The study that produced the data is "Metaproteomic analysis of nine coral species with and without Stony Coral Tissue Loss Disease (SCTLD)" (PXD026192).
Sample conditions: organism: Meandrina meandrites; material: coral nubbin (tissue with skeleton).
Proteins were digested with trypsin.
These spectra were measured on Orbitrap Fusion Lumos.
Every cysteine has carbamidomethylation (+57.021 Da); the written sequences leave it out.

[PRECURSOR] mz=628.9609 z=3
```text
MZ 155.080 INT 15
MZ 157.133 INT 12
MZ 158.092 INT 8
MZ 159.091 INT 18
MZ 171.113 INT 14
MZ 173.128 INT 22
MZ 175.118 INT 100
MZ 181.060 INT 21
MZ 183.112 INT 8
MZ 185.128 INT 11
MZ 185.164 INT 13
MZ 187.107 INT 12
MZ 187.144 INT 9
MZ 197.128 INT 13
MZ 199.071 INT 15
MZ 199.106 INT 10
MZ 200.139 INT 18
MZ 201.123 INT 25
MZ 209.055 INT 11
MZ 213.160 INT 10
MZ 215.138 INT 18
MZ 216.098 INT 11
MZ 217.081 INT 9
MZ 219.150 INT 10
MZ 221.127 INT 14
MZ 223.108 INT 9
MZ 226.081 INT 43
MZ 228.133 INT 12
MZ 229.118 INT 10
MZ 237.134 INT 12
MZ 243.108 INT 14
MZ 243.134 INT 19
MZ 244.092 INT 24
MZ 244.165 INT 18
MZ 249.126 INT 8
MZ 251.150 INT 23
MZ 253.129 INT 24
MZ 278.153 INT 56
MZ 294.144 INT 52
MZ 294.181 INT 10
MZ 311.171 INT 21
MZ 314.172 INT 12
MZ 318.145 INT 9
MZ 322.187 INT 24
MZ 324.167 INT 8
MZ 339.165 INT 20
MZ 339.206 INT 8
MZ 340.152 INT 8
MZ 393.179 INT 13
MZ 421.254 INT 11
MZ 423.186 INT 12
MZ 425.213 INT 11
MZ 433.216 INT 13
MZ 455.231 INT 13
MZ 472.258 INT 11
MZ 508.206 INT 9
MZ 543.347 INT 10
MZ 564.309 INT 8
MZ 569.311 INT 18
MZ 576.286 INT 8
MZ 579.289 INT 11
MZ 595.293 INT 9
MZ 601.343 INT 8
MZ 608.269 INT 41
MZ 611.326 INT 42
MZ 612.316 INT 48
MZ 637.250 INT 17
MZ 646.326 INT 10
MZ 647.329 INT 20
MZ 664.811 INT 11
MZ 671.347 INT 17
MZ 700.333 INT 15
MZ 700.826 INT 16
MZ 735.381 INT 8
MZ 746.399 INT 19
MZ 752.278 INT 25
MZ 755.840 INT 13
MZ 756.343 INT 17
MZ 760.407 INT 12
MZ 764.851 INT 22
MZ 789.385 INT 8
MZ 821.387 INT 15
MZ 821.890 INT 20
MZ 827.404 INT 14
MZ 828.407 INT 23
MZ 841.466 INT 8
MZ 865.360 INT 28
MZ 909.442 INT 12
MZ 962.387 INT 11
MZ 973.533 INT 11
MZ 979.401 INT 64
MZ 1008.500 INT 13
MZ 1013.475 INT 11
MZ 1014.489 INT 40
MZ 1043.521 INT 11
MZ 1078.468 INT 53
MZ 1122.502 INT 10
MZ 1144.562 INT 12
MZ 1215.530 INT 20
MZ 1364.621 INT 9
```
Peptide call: ENLEALHVNLDEDDMK [99%]
Formula: C78H125N21O31S
Precursor mass error: +2.0 ppm
Share of listed intensity explained: 34%
Cleavages seen: 13 of 15
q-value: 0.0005
Observed mass: 1883.861 Da
Stretches of unproven order: E1-N2, M15-K16
Peak identities: y8 (979.40), y2 (278.15), y9 (1078.47), b2-H2O (226.08), y10 2+ (608.27), y7 (865.36), y6 (752.28), b2 (244.09), int ALH (322.19), y13 2+ (764.85), y10 (1215.53), b3-H2O (339.17), y14 2+ M+1 (821.89), y5 (637.25), y13-NH3 2+ (756.34), y12 2+ (700.33), y14 2+ (821.39), y3 (393.18), y13-H2O 2+ (755.84), int LEA (314.17), int ALHV (421.25), a2 (216.10), y11 2+ (664.81), y8-NH3 (962.39), y4 (508.21), b7-H2O (789.39), b3-NH3 (340.15)